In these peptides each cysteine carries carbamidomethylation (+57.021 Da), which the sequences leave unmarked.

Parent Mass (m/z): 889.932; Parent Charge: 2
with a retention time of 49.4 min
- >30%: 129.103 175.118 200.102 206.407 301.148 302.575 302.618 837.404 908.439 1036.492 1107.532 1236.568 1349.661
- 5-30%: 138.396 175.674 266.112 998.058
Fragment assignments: y1 = 175.118, y6 = 837.404, y7 = 908.439, y8 = 1036.492, y9 = 1107.532, y10 = 1236.568, y11 = 1349.661, internal-AQ = 200.102, internal-TAQ = 301.148
Sequence: ETAQLEAQAYELEQR (confidence 99%)
Formula: C75H119N21O29 | Intensity explained: 59% | Taxon: Aspergillus brasiliensis

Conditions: This sample is of Aspergillus brasiliensis CBS 101740 origin. Conditions of this sample: strain: CBS 101740; material: conidia; treatment: untreated control; dose: 0 J/cm2. The proteins underwent trypsin digestion. Instrument for these spectra: Q Exactive HF.